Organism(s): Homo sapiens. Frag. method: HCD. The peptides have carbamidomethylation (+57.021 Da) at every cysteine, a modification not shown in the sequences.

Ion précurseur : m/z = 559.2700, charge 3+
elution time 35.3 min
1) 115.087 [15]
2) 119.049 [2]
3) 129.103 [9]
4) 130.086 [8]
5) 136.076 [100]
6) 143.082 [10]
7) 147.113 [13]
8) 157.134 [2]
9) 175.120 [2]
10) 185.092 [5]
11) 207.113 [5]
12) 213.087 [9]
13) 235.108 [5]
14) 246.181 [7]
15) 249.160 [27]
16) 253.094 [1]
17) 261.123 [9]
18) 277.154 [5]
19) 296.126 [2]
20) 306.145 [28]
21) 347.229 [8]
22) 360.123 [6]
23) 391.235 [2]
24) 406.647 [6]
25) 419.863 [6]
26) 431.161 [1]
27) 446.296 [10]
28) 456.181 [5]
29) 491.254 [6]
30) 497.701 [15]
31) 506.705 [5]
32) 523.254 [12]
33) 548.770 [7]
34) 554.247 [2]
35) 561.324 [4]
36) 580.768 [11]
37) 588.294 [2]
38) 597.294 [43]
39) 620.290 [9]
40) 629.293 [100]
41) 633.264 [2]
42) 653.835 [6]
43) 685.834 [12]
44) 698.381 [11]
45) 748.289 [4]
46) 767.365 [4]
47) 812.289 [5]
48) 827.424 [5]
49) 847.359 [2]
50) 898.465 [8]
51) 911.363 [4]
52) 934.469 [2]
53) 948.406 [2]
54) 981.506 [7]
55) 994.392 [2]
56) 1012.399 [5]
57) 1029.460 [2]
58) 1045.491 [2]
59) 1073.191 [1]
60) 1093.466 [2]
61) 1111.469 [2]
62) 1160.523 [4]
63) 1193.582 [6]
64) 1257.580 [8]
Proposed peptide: AAYLPDM(+15.99)AEHDVTVK (0.99)
Modifications: oxidation on M7; Chemical formula: C73H114N18O25S; Calculated mass: 1674.7923 Da; Mass error: -2.5 ppm; Matched intensity: 85%; Protein match: Xaa-Arg dipeptidase (PM20D2, Q8IYS1); Protein positions: 195-209; Taxon: Homo sapiens; Precursor neutral mass: 1674.788 Da; Stretches of unproven order: none
Fragment ions:
147.11  y1
246.18  y2
347.23  y3
446.30  y4
561.32  y5
698.38  y6
827.42  y7
898.47  y8
1045.49  y9
523.25  y9²⁺
1160.52  y10
580.77  y10²⁺
1257.58  y11
629.29  y11²⁺
685.83  y12²⁺
767.37  y13²⁺
143.08  b2
306.15  b3
129.10  y1-H2O
130.09  y1-NH3
981.51  y9-CH4SO
491.25  y9-CH4SO²⁺
548.77  y10-CH4SO²⁺
1193.58  y11-CH4SO
597.29  y11-CH4SO²⁺
620.29  y11-H2O²⁺
653.84  y12-CH4SO²⁺
115.09  a2
185.09  int. PD-CO
207.11  int. AY-CO
213.09  int. PD
235.11  int. AY
249.16  int. YL-CO
253.09  int. HD
277.15  int. YL
360.12  int. PDM(+15.99)
431.16  int. PDM(+15.99)A
136.08  imm(Y)